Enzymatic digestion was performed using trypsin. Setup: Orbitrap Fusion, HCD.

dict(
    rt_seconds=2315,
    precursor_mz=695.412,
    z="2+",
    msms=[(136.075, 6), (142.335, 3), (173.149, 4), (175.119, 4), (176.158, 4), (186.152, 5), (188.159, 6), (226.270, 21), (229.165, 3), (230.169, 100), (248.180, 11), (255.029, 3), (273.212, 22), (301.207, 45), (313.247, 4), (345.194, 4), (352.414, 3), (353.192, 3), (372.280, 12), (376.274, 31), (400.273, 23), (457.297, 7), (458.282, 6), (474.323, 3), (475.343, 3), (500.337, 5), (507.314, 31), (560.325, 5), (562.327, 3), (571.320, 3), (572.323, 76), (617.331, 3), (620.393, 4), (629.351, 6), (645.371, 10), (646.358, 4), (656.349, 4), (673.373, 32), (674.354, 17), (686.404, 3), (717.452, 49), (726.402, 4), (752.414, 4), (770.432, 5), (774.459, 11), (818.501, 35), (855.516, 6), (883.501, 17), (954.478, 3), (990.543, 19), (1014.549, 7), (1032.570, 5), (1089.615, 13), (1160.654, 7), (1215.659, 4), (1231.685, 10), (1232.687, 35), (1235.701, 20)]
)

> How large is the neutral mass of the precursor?
That works out to 1388.809 Da: (m/z − 1.00728) × 2.

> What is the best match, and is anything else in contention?
[+229.1629]-AVGDTPIMK[+229.1629] (confidence 99%)

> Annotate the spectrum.
tag ion 230.17
b4 572.32
y4 717.45
b1 301.21
y5 818.50
b5 673.37
y1 376.27
y2 507.31
b2 400.27
a1 273.21
y7 990.54
b7 883.50
y8 1089.62
a2 372.28
a5 645.37
b3 457.30
b8 1014.55
a7 855.52
b6 770.43
b6-H2O 752.41
y3 620.39
prec-H2O++ 686.40

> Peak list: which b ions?
b1, b2, b3, b4, b5, b6, b7 and b8.